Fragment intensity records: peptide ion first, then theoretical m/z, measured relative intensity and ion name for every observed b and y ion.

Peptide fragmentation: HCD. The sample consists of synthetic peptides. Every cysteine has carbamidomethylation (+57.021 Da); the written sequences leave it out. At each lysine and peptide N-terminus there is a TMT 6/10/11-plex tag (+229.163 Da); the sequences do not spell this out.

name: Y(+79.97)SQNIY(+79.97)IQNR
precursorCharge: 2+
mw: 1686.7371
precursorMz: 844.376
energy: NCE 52
mass_to_charge: [175.119, 289.162, 417.220, 473.200, 530.305, 560.232, 688.290, 802.333, 915.417]
y: [999, 300, 150, 789, 130, 430, 410, 949, 80]
annotation: ["y1", "y2", "y3", "b1", "y4", "b2", "b3", "b4", "b5"]

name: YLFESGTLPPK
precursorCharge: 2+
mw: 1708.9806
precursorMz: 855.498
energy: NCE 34
mass_to_charge: [376.276, 393.234, 473.328, 506.318, 570.381, 653.386, 683.465, 782.429, 784.513, 841.534, 869.461, 926.482, 928.567, 1027.530, 1057.609, 1140.614, 1204.677, 1237.667, 1317.762]
y: [340, 230, 150, 200, 999, 110, 80, 150, 20, 50, 70, 60, 70, 210, 40, 230, 50, 10, 30]
annotation: ["y1", "b1", "y2", "b2", "y3", "b3", "y4", "b4", "y5", "y6", "b5", "b6", "y7", "b7", "y8", "b8", "y9", "b9", "y10"]

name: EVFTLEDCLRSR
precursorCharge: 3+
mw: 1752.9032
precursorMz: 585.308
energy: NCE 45
mass_to_charge: [175.119, 209.630, 262.151, 266.172, 346.187, 359.213, 403.701, 418.252, 458.281, 468.222, 524.764, 531.336, 575.288, 605.350, 648.822, 691.367, 698.356, 706.397, 806.394, 819.481, 935.436, 948.524, 1048.520, 1063.551, 1149.568]
y: [320, 20, 270, 40, 460, 969, 100, 30, 999, 10, 30, 20, 40, 709, 40, 70, 50, 400, 40, 50, 30, 20, 20, 50, 20]
annotation: ["y1", "y3²⁺", "y2", "y4²⁺", "y5²⁺", "b1", "y6²⁺", "y3", "b2", "y7²⁺", "y8²⁺", "y4", "y9²⁺", "b3", "y10²⁺", "y5", "y11²⁺", "b4", "y6", "b5", "y7", "b6", "y8", "b7", "y9"]

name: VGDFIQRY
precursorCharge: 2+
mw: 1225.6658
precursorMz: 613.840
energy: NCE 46
mass_to_charge: [182.081, 329.239, 338.182, 386.260, 466.241, 501.287, 579.325, 648.355, 726.393, 761.440, 898.442]
y: [40, 70, 30, 50, 40, 999, 20, 320, 130, 50, 20]
annotation: ["y1", "b1", "y2", "b2", "y3", "b3", "y4", "b4", "y5", "b5", "y7"]

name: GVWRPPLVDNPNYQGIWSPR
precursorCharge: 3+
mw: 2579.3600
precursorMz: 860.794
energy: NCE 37
mass_to_charge: [175.119, 272.172, 287.192, 359.204, 364.724, 386.260, 413.250, 518.319, 545.283, 567.853, 572.339, 609.307, 625.366, 658.367, 682.388, 715.389, 728.440, 730.914, 787.936, 843.447, 869.467, 926.971, 933.497, 962.007, 1006.510, 1018.549, 1098.061, 1111.589, 1120.553, 1134.698, 1203.631, 1217.606, 1249.725, 1331.649, 1363.768, 1446.676, 1545.745, 1852.934]
y: [130, 160, 70, 100, 100, 200, 10, 70, 100, 70, 100, 20, 999, 40, 260, 190, 80, 80, 280, 150, 110, 70, 100, 220, 140, 100, 30, 40, 100, 20, 50, 280, 130, 360, 80, 80, 30, 40]
annotation: ["y1", "y2", "b1", "y3", "b4²⁺", "b2", "b5²⁺", "b7²⁺", "y4", "b8²⁺", "b3", "y10²⁺", "b9²⁺", "y5", "b10²⁺", "y6", "b4", "b11²⁺", "b12²⁺", "y7", "b13²⁺", "y16²⁺", "b14²⁺", "b15²⁺", "y8", "b16²⁺", "y18²⁺", "b17²⁺", "y9", "b8", "b19²⁺", "y10", "b9", "y11", "b10", "y12", "y13", "y16"]

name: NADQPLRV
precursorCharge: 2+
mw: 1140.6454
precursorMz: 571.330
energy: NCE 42
mass_to_charge: [118.086, 274.187, 344.213, 415.250, 484.324, 512.790, 530.277, 612.383, 658.336, 727.410, 755.389, 798.447, 868.473]
y: [20, 50, 170, 150, 100, 60, 999, 490, 609, 40, 40, 50, 80]
annotation: ["y1", "y2", "b1", "b2", "y4", "b7²⁺", "b3", "y5", "b4", "y6", "b5", "y7", "b6"]